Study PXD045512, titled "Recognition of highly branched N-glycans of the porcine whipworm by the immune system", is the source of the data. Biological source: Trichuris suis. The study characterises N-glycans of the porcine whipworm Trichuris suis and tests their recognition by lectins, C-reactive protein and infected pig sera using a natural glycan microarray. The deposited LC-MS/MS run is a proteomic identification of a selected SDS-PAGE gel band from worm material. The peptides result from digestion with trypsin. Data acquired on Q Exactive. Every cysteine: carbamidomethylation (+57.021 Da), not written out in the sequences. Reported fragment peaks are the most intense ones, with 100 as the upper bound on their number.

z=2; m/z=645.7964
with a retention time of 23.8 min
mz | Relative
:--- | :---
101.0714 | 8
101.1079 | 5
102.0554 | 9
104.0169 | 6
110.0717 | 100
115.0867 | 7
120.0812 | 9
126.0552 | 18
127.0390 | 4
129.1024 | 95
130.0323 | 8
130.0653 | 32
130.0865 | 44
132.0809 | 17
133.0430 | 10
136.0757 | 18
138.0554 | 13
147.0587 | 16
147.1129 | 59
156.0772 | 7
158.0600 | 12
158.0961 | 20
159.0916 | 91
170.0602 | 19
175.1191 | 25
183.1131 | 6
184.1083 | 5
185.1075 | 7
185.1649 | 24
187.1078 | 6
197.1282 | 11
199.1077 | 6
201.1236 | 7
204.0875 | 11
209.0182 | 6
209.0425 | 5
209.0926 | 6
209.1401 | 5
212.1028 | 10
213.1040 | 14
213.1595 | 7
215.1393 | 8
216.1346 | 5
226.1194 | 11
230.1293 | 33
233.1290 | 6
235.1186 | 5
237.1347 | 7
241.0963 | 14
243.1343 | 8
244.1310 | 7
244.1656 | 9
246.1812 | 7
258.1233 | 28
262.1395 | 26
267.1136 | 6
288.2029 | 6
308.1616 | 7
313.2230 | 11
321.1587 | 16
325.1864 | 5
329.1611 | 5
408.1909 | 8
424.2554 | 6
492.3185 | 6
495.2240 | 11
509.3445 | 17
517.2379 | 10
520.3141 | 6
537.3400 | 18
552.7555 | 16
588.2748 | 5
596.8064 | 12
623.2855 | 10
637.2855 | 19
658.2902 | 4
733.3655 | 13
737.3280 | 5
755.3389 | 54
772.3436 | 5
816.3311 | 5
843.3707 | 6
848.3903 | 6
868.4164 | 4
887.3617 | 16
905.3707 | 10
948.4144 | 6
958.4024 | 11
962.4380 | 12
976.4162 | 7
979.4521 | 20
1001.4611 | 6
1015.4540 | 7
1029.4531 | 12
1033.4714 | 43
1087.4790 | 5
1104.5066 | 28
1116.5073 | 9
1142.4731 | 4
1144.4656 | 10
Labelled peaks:
147.1129 → y1
262.1395 → y2
733.3655 → y5
848.3903 → y6
962.4380 → y7
1033.4714 → y8
517.2379 → y8 2+
1104.5066 → y9
552.7555 → y9 2+
258.1233 → b2
329.1611 → b3
1029.4531 → b8
129.1024 → y1-H2O
130.0865 → y1-NH3
244.1310 → y2-H2O
1015.4540 → y8-H2O
1087.4790 → y9-NH3
230.1293 → a2
1001.4611 → a8
637.2855 → parent-NH3 2+
101.1079 → immonium K
102.0554 → immonium E
159.0916 → immonium W
Call: WAANDRWEDK - 99%
Modifications: none
Chemical formula: C57H79N17O18
Calculated mass: 1289.5789 Da
Backbone bonds with an ion: 7 of 9